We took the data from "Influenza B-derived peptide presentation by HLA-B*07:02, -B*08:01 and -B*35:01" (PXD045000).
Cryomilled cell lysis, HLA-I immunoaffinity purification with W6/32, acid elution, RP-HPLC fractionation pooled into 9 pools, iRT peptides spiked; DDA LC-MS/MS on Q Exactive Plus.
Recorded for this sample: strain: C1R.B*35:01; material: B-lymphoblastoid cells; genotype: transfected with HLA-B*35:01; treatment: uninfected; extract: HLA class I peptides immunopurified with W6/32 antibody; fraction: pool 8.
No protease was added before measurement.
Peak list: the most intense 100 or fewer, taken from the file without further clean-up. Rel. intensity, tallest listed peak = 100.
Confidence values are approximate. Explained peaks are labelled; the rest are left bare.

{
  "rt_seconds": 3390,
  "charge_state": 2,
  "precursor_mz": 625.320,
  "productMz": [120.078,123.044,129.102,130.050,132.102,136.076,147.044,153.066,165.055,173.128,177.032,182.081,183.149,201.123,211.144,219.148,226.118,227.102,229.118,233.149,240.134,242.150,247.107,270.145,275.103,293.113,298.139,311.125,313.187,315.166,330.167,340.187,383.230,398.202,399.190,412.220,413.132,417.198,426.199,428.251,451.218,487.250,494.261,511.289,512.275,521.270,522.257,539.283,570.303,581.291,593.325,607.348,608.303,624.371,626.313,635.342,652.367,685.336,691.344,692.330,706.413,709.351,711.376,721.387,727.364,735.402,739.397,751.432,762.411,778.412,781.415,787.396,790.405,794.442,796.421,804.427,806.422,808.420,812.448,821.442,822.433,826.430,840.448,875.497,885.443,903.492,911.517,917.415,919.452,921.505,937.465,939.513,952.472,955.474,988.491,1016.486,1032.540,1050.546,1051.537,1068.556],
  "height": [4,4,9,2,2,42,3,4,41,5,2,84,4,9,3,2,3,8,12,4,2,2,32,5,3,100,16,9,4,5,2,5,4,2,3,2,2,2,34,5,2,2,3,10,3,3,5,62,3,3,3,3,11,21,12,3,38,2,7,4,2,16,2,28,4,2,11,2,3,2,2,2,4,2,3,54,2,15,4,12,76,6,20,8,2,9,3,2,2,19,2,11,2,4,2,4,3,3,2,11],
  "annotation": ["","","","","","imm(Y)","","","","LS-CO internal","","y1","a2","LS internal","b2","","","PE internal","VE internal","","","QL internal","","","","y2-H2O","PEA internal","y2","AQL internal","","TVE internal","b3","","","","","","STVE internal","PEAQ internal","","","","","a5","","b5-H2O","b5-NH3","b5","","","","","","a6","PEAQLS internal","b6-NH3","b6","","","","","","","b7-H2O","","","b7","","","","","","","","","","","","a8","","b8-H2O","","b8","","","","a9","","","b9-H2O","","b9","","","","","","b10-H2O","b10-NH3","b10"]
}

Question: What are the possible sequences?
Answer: LPEAQLSTVEY
Est. probability: 98%

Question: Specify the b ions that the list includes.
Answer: b2, b3, b5, b6, b7, b8, b9 and b10.

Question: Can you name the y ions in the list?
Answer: y1 and y2.

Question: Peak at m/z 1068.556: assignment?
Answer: The peak at m/z 1068.556 is b10: the first 10 residues (LPEAQLSTVE), charge 1+.